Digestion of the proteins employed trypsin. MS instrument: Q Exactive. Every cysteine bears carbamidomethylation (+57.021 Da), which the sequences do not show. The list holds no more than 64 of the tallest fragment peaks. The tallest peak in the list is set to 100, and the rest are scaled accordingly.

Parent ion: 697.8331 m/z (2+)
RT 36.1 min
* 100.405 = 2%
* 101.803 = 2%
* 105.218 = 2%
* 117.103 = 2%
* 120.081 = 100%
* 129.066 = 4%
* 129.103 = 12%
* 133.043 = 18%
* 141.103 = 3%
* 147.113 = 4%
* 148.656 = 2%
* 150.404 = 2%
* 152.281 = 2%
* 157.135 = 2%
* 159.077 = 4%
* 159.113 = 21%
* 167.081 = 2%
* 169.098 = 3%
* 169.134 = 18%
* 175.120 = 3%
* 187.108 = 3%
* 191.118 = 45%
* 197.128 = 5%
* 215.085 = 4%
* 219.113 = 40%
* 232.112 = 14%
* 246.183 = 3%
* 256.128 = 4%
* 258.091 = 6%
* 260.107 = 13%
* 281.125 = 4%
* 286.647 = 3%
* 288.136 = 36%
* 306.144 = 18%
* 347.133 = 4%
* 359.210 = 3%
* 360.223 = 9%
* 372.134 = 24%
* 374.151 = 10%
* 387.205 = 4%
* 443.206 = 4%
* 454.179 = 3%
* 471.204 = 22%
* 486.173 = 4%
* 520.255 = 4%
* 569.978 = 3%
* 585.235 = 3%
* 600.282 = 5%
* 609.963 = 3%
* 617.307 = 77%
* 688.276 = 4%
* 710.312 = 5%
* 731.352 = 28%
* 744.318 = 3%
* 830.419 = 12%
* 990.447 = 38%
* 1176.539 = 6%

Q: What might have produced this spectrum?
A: FASVCVNPCNVK
Confidence in the match: 99%

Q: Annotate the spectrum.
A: 120.081 imm F, 129.103 y1-H2O, 133.043 imm C(cam), 147.113 y1, 159.077 internal AS, 159.113 internal SV-CO, 169.098 internal SV-H2O, 187.108 internal SV, 191.118 a2, 219.113 b2, 232.112 internal VC-CO, 246.183 y2, 258.091 internal PC, 260.107 internal VC, 288.136 b3-H2O, 306.144 b3, 360.223 y3, 372.134 internal NPC, 374.151 internal CVN, 387.205 b4-H2O, 471.204 internal CVNP, 486.173 internal NPCN, 520.255 y4, 600.282 y5-NH3, 617.307 y5, 731.352 y6, 830.419 y7, 990.447 y8, 1176.539 y10

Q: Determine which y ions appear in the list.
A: y1, y2, y3, y4, y5, y6, y7, y8 and y10.